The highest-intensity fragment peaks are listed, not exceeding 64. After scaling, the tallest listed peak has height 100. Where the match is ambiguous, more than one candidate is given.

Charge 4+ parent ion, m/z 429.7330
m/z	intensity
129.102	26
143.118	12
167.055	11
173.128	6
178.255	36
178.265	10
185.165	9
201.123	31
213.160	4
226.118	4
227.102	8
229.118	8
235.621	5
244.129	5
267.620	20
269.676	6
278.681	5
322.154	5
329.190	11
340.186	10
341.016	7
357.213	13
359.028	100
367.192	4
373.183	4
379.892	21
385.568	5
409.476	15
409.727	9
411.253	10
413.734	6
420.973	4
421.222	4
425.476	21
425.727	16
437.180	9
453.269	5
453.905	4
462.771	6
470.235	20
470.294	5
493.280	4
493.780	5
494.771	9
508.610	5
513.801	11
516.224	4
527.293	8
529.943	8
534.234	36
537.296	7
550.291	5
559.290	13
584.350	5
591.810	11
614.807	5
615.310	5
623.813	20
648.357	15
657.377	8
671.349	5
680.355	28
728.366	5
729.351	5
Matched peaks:
ion	m/z
y2 +RM[+15.9949]	322.154
y3 +D	437.180
y4 +P	534.234
y4^2	267.620
y8^2	494.771
y9^2 +E	559.290
y10^2 +E	623.813
y11^2 +L	680.355
y11^3	453.905
y13^3 +DI	529.943
b2 +KD	244.129
b3 +I	357.213
b4 +L	470.294
y3-CH4SO	373.183
y4-CH4SO	470.235
y4-H2O	516.224
y4-CH4SO^2	235.621
y8-CH4SO^2	462.771
y9-CH4SO^2	527.293
y9-H2O^2	550.291
y10-CH4SO^2	591.810
y10-H2O^2	614.807
y11-CH4SO^2	648.357
y11-H2O^2	671.349
b2-H2O	226.118
b2-NH3	227.102
b3-NH3	340.186
b4-NH3	453.269
parent-CH4SO^4	413.734
parent-NH3^4	425.476
parent-NH3^4 iso1	425.727
y10-H2O^2 iso1	615.310
Interpretation: KDILEEKRAVPDRM[+15.9949]
Confidence in the match: 0.99
Not ruled out: none in contention
Modifications: oxidation on M14
Chemical formula: C72H126N22O24S
Intensity explained: 45%
Cleavages seen: 9 of 13
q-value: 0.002
From protein: HLA class II histocompatibility antigen, DP beta 1 chain (HLA-DPB1, P04440)
Location: 92-105
Protein's organism: Homo sapiens
Observed mass: 1714.903 Da
Order taken from the database: K7-V10, R13-M14

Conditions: Organism of origin: Homo sapiens. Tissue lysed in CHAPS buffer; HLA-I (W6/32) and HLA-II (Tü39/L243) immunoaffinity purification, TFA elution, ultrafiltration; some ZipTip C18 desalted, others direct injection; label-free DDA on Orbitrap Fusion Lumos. Sample conditions: material: brain tumor tissue; clinical group: medulloblastoma; extract: HLA class II immunoprecipitation (Tü39 and L243). The peptides were analyzed without enzymatic digestion. These are HCD spectra acquired on Orbitrap Fusion Lumos.